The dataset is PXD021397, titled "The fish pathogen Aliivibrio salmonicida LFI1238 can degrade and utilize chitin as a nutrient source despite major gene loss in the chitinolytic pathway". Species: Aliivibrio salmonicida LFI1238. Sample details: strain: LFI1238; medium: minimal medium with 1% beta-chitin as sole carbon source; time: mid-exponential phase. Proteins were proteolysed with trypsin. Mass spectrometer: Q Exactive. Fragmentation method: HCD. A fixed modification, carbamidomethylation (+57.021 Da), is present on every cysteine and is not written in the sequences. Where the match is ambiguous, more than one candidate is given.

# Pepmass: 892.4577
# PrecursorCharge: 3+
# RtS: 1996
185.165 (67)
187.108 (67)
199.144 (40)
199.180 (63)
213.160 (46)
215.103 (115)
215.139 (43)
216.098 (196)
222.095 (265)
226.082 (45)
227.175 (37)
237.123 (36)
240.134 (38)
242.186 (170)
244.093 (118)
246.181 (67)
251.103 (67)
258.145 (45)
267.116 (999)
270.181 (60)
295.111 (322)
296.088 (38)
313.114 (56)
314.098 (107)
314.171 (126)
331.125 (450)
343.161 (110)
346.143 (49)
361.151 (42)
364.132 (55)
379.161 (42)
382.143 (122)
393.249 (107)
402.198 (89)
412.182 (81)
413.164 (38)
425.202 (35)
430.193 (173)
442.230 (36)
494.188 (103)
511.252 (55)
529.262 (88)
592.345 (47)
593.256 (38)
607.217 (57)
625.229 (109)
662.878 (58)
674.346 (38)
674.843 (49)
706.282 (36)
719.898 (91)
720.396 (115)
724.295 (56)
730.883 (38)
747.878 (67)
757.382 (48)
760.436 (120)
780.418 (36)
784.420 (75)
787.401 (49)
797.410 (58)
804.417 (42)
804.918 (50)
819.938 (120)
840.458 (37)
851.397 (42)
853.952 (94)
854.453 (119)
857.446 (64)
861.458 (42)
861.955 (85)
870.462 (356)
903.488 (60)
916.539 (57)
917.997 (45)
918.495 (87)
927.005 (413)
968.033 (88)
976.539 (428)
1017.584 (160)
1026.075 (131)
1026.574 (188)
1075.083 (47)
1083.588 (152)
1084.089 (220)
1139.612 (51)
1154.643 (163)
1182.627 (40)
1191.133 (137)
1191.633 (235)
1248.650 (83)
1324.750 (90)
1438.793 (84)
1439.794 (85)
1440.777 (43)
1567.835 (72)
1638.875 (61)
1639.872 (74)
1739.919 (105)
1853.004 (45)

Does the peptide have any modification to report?
Nope.

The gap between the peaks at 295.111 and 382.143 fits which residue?
The gap amounts to 87.032; the matching residue is serine (S) at residue mass 87.032.

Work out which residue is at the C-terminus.
K = lysine.

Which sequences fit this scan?
* MYSQDVVITAENGLHTRPAAQFVK	confident, 99%

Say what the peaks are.
185.17 is int VI-CO, 187.11 is int DV-CO, 199.14 is int VV, 213.16 is int VI, 215.10 is int DV, 215.14 is int IT, 216.10 is int SQ, 240.13 is int PAA, 244.09 is int QD, 246.18 is y2, 251.10 is int YS, 267.12 is a2, 295.11 is b2, 313.11 is int SQD-H2O, 314.17 is int DVV, 331.13 is int SQD, 343.16 is int QDV, 361.15 is int YSQ-H2O, 364.13 is b3-H2O, 379.16 is int YSQ, 382.14 is b3, 393.25 is y3, 430.19 is int SQDV, 442.23 is int QDVV, 494.19 is int YSQD, 592.35 is y5, 607.22 is b5-H2O, 625.23 is b5, 662.88 is y12++, 706.28 is b6-H2O, 719.90 is y13++, 720.40 is y13++ isotope, 724.30 is b6, 760.44 is y7, 784.42 is y14++, 819.94 is y15++, 861.46 is y16-H2O++, 861.96 is y16-NH3++, 870.46 is y16++, 916.54 is y8, 918.00 is y17-H2O++, 918.50 is y17-NH3++, 927.01 is y17++, 968.03 is y18-NH3++, 976.54 is y18++, 1017.58 is y9, 1026.08 is y19++, 1026.57 is y19++ isotope, 1075.08 is y20-NH3++, 1083.59 is y20++, 1084.09 is y20++ isotope, 1154.64 is y10, 1182.63 is y22-NH3++, 1191.13 is y22++, 1191.63 is y22++ isotope, 1324.75 is y12, 1438.79 is y13, 1439.79 is y13 isotope, 1567.84 is y14, 1638.88 is y15, 1639.87 is y15 isotope, 1739.92 is y16, 1853.00 is y17

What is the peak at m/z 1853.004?
The signal at m/z 1853.004 corresponds to y17, namely the last 17 residues (ITAENGLHTRPAAQFVK), charge 1+.